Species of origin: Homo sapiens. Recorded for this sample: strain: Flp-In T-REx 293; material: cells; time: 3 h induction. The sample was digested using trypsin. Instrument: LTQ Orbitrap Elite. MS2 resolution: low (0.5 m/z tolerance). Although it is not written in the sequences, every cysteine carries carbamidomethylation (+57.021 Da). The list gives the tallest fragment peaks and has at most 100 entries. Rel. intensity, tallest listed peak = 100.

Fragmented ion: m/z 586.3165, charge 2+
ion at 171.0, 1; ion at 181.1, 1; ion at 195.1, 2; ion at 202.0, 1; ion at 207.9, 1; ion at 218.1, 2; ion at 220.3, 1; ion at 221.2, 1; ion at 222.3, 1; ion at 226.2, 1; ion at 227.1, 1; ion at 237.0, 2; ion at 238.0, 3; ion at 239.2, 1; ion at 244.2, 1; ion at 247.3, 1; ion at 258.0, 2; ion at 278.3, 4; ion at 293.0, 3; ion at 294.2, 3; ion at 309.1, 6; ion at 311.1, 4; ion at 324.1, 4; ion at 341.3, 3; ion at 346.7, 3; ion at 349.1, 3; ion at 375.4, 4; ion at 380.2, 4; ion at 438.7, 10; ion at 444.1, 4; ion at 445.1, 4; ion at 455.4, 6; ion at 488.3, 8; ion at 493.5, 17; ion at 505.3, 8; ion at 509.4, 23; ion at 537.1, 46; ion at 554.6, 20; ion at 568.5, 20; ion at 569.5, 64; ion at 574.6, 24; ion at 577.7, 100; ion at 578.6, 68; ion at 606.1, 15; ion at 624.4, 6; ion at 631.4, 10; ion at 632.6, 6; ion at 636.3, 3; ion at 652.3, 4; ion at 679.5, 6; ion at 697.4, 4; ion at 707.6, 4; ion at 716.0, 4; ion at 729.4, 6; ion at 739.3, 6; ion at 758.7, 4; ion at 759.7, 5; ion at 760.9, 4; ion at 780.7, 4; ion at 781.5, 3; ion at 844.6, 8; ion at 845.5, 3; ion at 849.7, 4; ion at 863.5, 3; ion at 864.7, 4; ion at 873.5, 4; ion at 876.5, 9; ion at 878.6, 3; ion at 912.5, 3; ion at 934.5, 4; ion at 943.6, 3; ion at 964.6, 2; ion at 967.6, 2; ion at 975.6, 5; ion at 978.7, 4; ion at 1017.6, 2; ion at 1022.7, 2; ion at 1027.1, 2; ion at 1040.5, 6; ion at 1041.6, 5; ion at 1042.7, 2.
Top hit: VPVHDVTDASK[Label:2H(4)]
ID confidence: confident
Modifications: a SILAC label on K11
Calculated monoisotopic mass: 1170.6183 Da
Mass error: +0.2 ppm
Matched intensity: 32%
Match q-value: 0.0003
From protein: Filamin-A (FLNA, P21333)
Species: Homo sapiens
Fragment ions: y2 = 238.0 | y3 = 309.1 | y6 = 624.4 | y7 = 739.3 | y8 = 876.5 | y8++ = 438.7 | y9 = 975.6 | y9++ = 488.3 | y10++ = 537.1 | b8 = 863.5 | b9 = 934.5 | b3-H2O = 278.3 | parent-H2O++ = 577.7